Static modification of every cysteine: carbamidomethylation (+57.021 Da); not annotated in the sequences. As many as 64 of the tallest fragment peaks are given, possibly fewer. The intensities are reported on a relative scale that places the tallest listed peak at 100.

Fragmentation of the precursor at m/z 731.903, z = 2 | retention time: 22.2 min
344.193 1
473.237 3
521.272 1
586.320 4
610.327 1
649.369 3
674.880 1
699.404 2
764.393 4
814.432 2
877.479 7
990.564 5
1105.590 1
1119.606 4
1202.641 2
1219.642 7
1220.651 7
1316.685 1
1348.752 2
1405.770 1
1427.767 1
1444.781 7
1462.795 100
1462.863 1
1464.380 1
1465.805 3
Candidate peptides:
- GGKTEIIDKYNPK - high
Modifications: none; Chemical formula: C65H107N17O21; Calculated mass: 1461.7827 Da; Explained intensity: 91%; Bond coverage: 12 of 12; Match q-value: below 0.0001; Protein match: RHS repeat-associated core domain-containing protein (D1632_15395, A0A3M7L9P9); Protein positions: 1038-1050; Taxon: Chryseobacterium nematophagum; Neutral mass: 1461.791 Da; Order taken from the database: none
Peak identities:
y4: 521.27
y5: 649.37
y6: 764.39
y7: 877.48
y8: 990.56
y9: 1119.61
y10: 1220.65
y11: 1348.75
y11²⁺: 674.88
y12: 1405.77
b4: 344.19
b5: 473.24
b6: 586.32
b7: 699.40
b8: 814.43
b10: 1105.59
b11: 1219.64
b12: 1316.69
y10-H2O: 1202.64
parent: 1462.80

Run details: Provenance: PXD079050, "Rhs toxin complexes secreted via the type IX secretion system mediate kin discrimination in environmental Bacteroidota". Organism(s): Chryseobacterium nematophagum. Conditions of this sample: material: culture supernatant (secreted proteins); genotype: wild type; time: overnight culture; extract: TCA precipitation. The proteins were cleaved with trypsin. The instrument used was timsTOF HT.